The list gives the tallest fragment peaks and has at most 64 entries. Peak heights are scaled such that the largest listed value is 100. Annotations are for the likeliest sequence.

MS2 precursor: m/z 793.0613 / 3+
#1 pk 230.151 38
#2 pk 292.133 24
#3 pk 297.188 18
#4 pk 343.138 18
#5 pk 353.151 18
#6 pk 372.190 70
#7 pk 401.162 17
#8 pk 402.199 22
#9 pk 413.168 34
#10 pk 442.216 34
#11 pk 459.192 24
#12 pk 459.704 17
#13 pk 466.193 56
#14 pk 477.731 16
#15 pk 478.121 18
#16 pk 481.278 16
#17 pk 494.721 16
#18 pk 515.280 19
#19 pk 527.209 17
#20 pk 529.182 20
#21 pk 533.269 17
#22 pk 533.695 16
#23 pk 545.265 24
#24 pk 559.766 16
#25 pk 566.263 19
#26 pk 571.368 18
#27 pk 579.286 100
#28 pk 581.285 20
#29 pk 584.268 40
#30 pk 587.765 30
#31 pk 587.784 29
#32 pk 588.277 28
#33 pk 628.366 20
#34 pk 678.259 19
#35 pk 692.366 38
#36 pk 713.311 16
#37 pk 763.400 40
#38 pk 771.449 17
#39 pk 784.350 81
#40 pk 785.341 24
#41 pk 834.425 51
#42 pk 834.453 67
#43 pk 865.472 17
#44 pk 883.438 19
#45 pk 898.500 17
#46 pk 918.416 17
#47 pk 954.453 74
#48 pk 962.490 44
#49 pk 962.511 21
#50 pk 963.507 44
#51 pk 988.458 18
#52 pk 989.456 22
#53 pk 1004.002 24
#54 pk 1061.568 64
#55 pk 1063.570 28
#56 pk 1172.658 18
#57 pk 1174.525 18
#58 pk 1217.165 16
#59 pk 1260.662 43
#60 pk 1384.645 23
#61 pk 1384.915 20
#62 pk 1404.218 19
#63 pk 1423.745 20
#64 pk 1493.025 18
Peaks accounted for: y4 = 466.193, y5 +L = 579.286, y6 +I = 692.366, y7 +A = 763.400, y8 +A = 834.425, y9 +Q = 962.490, y10 +V = 1061.568, y13 +GAA = 1260.662, y14 +Y = 1423.745, b3 +(cam)-SIN = 372.190, b5 +PD = 584.268, b6 +E = 713.311, b7 +A = 784.350, b9 +VA = 954.453, b11 +YG = 1174.525, y4-CH4SO = 402.199, y5-CH4SO = 515.280, y6-CH4SO = 628.366, y9-CH4SO = 898.500, b5-H2O = 566.263, a2 = 230.151, int PDEA = 413.168
Ranking:
1. (cam)-SINPDEAVAYGAAVQAAILM(ox)GDK, 70%

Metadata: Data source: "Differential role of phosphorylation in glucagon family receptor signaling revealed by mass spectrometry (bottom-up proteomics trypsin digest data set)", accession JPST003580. The sample was sourced from Homo sapiens. Sample conditions: strain: FreeStyle 293-F; material: cells; treatment: vehicle (DMSO); time: 10 min. Protease: trypsin.